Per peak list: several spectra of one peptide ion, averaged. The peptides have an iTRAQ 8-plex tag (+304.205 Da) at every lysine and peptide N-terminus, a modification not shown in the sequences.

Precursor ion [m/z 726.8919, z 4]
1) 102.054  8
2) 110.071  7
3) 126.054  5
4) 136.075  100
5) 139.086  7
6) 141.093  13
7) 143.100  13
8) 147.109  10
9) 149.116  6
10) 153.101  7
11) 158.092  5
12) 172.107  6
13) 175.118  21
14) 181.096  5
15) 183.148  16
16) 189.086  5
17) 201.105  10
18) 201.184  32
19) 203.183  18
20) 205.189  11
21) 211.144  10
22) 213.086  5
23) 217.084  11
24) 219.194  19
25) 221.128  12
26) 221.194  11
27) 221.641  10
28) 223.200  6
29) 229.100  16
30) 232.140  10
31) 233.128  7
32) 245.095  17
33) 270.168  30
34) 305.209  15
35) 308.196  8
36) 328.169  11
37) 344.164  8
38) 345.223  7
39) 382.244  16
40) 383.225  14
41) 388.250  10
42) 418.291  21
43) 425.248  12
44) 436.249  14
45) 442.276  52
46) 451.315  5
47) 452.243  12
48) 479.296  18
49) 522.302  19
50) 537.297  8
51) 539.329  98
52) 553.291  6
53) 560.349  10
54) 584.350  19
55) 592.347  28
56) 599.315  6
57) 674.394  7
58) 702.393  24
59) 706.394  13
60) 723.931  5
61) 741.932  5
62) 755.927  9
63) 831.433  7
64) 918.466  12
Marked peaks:
175.118: y1 +R
232.140: y2 +G
345.223: y3 +L
442.276: y4 +P
221.641: y4^2
539.329: y5 +P
270.168: y5^2
702.393: y6 +Y
831.433: y7 +E
918.466: y8 +S
436.249: b1 +M
537.297: b2 +T
584.350: b5^2 +PTK
706.394: b7^2 +PM(ox)
755.927: b8^2 +V
158.092: y1-NH3
425.248: y4-NH3
522.302: y5-NH3
183.148: internal PL-CO
189.086: internal SE-CO
211.144: internal PL
217.084: internal SE
245.095: internal PM(ox)
308.196: internal PPL
344.164: internal PM(ox)V
102.054: imm E
136.075: imm Y
305.209: cleaved tag
Call: MTPTKPM(ox)VVETFSEYPPLGR
ID confidence: 0.60
Not ruled out: M(ox)TPTKPMVVETFSEYPPLGR - 0.35

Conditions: Source species: Arabidopsis thaliana. Note that fragmentation was by HCD.